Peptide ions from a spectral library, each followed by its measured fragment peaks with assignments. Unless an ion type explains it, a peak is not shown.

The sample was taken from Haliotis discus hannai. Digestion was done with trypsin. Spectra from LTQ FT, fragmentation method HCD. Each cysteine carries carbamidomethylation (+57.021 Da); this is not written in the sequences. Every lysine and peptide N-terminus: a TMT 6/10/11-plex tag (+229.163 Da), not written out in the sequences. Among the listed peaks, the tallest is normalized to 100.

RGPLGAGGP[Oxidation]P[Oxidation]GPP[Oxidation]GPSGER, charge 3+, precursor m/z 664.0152
143.081 <11.4%> "internal GP[Oxidation]-CO"
158.092 <12.2%> "y1-NH3+"
171.076 <21.3%> "internal GP[Oxidation]"
175.119 <69.8%> "y1+"
230.170 <46.8%> "tag ion"
268.129 <14.1%> "internal P[Oxidation]GP"
358.172 <16.0%> "y7++"
386.271 <16.6%> "b1+"
406.698 <34.9%> "y8++"
419.758 <32.2%> "b7++"
426.266 <11.9%> "b2-NH3+"
448.269 <100.0%> "b8++"
504.793 <49.6%> "b9++"
545.268 <14.9%> "y5+"
548.256 <57.6%> "y11++"
561.317 <11.0%> "b10++"
589.827 <40.3%> "b11++"
602.289 <25.8%> "y6+"
636.403 <11.1%> "b4-NH3+"
693.424 <21.4%> "b5-NH3+"
715.336 <87.8%> "y7+"
723.388 <14.5%> "b14++"
812.389 <34.6%> "y8+"
821.483 <11.7%> "b7-NH3+"
838.510 <18.8%> "b7+"
867.535 <36.0%> "a8+"
869.411 <27.6%> "y9+"
878.503 <34.1%> "b8-NH3+"
895.530 <90.4%> "b8+"
982.458 <77.1%> "y10+"
Confidence: 85%